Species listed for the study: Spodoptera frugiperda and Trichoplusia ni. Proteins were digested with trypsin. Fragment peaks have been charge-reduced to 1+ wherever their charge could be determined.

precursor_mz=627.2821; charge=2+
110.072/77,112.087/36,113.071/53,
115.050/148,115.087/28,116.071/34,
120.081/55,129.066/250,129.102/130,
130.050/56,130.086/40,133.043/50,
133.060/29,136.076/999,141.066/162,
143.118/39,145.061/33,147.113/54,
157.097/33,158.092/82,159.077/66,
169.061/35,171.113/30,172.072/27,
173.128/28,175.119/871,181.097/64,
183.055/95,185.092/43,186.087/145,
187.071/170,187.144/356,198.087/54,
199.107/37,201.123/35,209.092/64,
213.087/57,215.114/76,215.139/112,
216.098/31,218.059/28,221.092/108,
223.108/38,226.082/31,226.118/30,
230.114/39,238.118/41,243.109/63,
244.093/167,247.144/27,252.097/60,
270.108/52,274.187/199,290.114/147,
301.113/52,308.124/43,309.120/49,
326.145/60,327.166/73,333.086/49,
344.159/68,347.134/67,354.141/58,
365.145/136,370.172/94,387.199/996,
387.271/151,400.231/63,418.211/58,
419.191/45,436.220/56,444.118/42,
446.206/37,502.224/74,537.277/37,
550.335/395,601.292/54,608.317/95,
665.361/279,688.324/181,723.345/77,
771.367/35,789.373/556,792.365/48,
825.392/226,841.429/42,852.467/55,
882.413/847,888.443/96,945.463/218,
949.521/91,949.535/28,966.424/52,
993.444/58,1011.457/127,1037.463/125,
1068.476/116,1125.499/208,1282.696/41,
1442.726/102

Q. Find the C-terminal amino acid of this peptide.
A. It is arginine (R).

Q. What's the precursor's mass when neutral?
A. With 1.00728 as the proton mass, (m/z − 1.00728) × 2 = 1252.550 Da.

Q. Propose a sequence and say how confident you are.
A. GAGGEGC(cam)DYLVR
Confidence in the match: high
Other possibilities: nothing close

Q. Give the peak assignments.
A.
175.119  y1
274.187  y2
387.271  y3
550.335  y4
665.361  y5
825.392  y6
882.413  y7
1011.457  y8
1068.476  y9
1125.499  y10
129.066  b2
186.087  b3
243.109  b4
993.444  y8-H2O
354.141  b5-H2O
158.092  a3
215.114  a4
115.050  internal GG
159.077  internal GE-CO
169.061  internal GE-H2O
187.071  internal GE
218.059  internal GC(cam)
226.082  internal GGE-H2O
244.093  internal GGE
301.113  internal GGEG
333.086  internal GC(cam)D
112.087  imm(R-NH3)
133.043  imm(C(cam))
136.076  imm(Y)

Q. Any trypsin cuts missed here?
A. Zero missed sites.

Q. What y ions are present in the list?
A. y1, y2, y3, y4, y5, y6, y7, y8, y9 and y10.